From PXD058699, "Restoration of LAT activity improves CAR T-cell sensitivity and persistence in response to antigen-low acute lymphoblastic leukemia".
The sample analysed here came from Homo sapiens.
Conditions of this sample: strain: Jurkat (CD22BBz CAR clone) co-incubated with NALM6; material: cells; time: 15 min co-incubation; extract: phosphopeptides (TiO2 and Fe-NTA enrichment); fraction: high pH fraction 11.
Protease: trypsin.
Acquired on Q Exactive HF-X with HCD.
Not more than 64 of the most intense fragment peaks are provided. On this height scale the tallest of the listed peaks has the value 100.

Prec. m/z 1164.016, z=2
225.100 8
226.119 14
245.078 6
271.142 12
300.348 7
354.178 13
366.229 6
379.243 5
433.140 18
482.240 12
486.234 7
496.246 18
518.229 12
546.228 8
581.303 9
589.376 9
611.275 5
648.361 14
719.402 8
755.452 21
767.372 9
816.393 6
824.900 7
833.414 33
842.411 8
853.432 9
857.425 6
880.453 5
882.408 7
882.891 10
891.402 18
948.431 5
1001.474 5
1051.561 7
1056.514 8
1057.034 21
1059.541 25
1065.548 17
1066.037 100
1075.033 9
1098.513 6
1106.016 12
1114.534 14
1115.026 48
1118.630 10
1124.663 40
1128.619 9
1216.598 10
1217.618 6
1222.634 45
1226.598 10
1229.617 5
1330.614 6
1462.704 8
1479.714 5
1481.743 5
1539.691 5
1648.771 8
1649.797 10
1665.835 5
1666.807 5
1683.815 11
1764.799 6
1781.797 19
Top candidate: HSSGIVADLS[Phospho]EQS[Phospho]LK[Label:2H(4)]DGEER[Label:13C(6)]
Estimated confidence: 90%
Also possible: none
Molecular formula: C82[13C]6H143[2H]4N27O42P2
Bond coverage: 7 of 19
From protein: Protein phosphatase 1 regulatory subunit 7 (PPP1R7, Q15435)
Residues: 35-54
Observed mass: 2326.017 Da
Order not fixed by the main ion series: H1-S2, S3-I5, A7-D8, S10-K15, G17-R20
Marked peaks: b2 at 225.100, b5 at 482.240, y4 at 496.246, b6 at 581.303, y5 at 611.275, b8 at 767.372, b9 at 880.453, precursor-H3PO4 2+ at 1115.026, y12-H3PO4 at 1462.704, y14-H3PO4 at 1648.771